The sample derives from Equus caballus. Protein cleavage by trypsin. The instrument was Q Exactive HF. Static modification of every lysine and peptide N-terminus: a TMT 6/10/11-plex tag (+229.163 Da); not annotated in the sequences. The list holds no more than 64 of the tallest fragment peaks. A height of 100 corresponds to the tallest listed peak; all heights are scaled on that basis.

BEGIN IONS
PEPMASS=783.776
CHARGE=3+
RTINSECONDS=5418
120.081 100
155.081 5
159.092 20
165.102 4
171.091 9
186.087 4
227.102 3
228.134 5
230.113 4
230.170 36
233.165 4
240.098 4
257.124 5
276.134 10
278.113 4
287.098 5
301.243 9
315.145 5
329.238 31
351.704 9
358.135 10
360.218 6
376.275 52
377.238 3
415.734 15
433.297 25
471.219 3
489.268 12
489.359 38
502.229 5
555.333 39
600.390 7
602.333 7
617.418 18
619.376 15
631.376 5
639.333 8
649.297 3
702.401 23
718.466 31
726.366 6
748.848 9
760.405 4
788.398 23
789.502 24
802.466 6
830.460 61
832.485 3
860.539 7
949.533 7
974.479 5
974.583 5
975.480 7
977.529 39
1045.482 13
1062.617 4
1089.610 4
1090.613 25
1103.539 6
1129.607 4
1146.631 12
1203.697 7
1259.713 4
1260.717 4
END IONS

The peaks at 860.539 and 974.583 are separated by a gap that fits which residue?
Spacing 114.044 -> asparagine (N), residue mass 114.043.

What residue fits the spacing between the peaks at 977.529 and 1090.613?
The gap is 113.084, which matches leucine or isoleucine (L/I), residue mass 113.084.

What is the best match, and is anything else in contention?
VPEFQFLIGDNAATQLK
Assignment confidence: 0.99

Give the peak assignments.
376.275  y1
489.359  y2
617.418  y3
718.466  y4
789.502  y5
860.539  y6
974.583  y7
1089.610  y8
1146.631  y9
1259.713  y10
329.238  b1
555.333  b3
702.401  b4
830.460  b5
977.529  b6
1090.613  b7
1203.697  b8
1260.717  b9
600.390  y3-NH3
1129.607  y9-NH3
301.243  a1
802.466  a5
949.533  a6
1062.617  a7
186.087  int(NA)
227.102  int(PE)
230.113  int(TQ)
257.124  int(NAA)
276.134  int(FQ)
287.098  int(GDN)
358.135  int(GDNA)
502.229  int(PEFQ)
649.297  int(PEFQF)
120.081  imm F
230.170  cleaved tag

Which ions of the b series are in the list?
b1, b3, b4, b5, b6, b7, b8 and b9.

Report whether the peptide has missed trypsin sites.
No missed cleavages.